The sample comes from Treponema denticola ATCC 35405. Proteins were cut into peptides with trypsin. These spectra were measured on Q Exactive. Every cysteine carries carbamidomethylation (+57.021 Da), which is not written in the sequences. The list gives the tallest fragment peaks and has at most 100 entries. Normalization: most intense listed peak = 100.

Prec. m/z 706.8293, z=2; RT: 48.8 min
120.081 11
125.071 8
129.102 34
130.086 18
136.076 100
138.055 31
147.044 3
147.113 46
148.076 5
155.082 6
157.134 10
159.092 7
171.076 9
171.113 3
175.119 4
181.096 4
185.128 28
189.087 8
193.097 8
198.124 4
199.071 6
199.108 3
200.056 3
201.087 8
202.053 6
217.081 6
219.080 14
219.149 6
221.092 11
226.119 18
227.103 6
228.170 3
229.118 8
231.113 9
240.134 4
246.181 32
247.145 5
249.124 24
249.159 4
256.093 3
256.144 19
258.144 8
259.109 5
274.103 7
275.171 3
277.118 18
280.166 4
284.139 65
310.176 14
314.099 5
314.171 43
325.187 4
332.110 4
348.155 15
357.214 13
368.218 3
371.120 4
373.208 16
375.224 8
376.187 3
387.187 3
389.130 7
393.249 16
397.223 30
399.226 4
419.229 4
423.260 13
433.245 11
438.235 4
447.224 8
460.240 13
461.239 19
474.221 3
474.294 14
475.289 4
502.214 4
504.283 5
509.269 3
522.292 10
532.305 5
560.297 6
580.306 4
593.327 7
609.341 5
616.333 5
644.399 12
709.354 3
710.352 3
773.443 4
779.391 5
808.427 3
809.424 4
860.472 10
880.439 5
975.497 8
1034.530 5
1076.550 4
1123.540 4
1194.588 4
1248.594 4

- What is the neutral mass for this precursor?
  1411.644 Da, obtained as 2 × (m/z − 1.00728).

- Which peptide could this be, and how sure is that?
  1. AM(ox)AGWTYGVSPEK | 99%

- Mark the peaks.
  y1-H2O = 129.10 | y1-NH3 = 130.09 | immonium Y = 136.08 | y1 = 147.11 | b2-CH4SO = 155.08 | immonium W = 159.09 | b2 = 219.08 | b3-CH4SO = 226.12 | y2-H2O = 258.14 | y3 = 373.21 | y4 = 460.24 | y6 = 616.33 | y7 = 779.39 | y8 = 880.44 | y10 = 1123.54 | y11 = 1194.59

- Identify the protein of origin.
  Peptidase, M16 family (TDE_1865, Q73LJ7), residues 416 to 428.

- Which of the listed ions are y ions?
  y1, y3, y4, y6, y7, y8, y10 and y11.

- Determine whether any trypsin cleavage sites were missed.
  The peptide contains none.

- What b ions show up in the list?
  b2.